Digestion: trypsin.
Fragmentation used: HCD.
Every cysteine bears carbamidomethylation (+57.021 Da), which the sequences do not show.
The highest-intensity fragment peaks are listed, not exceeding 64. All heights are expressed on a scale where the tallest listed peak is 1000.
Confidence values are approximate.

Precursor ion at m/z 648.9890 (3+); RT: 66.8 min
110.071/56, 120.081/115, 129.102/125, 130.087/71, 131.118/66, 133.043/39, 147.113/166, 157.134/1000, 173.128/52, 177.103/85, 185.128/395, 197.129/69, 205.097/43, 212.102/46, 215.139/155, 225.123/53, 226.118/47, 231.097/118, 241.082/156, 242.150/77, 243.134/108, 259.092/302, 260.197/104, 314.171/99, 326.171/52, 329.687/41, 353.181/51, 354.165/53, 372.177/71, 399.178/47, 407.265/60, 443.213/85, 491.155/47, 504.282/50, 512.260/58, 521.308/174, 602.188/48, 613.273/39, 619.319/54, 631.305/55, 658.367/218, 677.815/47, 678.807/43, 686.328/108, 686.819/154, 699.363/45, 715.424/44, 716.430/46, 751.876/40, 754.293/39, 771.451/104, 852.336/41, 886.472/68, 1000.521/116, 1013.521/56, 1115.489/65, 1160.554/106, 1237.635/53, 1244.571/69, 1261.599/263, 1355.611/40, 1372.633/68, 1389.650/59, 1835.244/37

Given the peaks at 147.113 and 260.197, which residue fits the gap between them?
The gap is 113.084, which matches leucine or isoleucine (L/I), residue mass 113.084.

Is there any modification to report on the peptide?
Nope.

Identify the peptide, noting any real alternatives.
ALEEIQTCNDIHNFLK
P(correct): 99%

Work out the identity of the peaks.
imm. H: 110.071
imm. F: 120.081
y1-H2O: 129.102
y1-NH3: 130.087
imm. C(cam): 133.043
y1: 147.113
a2: 157.134
b2: 185.128
int. LE-CO: 215.139
int. LE-H2O: 225.123
int. EE-CO: 231.097
int. EE-H2O: 241.082
int. IQ: 242.150
int. LE: 243.134
int. EE: 259.092
y2: 260.197
b3: 314.171
y5^2: 329.687
int. LEE-H2O: 354.165
int. LEE: 372.177
int. HNF: 399.178
y3: 407.265
b4: 443.213
int. TCND: 491.155
y4-NH3: 504.282
int. IHNF: 512.260
y4: 521.308
y10^2: 631.305
y5: 658.367
y11-H2O^2: 686.328
y11-NH3^2: 686.819
y12^2: 751.876
y6: 771.451
y7: 886.472
y8: 1000.521
y9: 1160.554
y10-NH3: 1244.571
y10: 1261.599
y11-NH3: 1372.633
y11: 1389.650

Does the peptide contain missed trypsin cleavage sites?
No missed cleavages.

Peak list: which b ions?
b2, b3 and b4.

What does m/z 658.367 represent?
You are looking at y5 at m/z 658.367, which corresponds to the last 5 residues (HNFLK), charge 1+.